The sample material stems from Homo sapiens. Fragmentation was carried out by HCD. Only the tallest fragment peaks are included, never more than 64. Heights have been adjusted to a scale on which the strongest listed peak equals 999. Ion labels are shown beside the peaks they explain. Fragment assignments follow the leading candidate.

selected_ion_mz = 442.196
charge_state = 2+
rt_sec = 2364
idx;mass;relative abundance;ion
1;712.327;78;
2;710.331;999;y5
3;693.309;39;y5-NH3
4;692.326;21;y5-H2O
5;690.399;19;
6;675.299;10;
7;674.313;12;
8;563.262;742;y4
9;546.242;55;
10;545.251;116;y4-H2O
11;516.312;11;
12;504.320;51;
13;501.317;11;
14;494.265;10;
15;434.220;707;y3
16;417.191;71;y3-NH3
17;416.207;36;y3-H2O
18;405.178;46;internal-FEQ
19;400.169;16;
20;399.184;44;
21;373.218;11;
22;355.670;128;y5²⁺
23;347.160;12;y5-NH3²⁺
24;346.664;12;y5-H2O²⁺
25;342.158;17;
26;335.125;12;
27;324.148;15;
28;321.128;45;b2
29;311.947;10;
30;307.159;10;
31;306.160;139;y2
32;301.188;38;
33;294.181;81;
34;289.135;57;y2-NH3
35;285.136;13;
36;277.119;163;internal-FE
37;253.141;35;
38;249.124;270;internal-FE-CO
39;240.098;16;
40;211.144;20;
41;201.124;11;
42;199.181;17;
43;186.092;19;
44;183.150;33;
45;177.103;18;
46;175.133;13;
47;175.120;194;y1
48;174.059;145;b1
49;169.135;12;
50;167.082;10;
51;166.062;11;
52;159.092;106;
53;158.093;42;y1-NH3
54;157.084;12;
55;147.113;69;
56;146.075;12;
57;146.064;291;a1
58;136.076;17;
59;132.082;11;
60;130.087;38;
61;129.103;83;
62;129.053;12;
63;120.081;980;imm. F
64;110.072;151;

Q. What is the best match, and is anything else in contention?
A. [Acetyl]-MFEQMR (very high, 99%)

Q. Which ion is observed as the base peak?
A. m/z: 710.331 | Ion: y5 | Description: the last 5 residues (FEQMR), charge 1+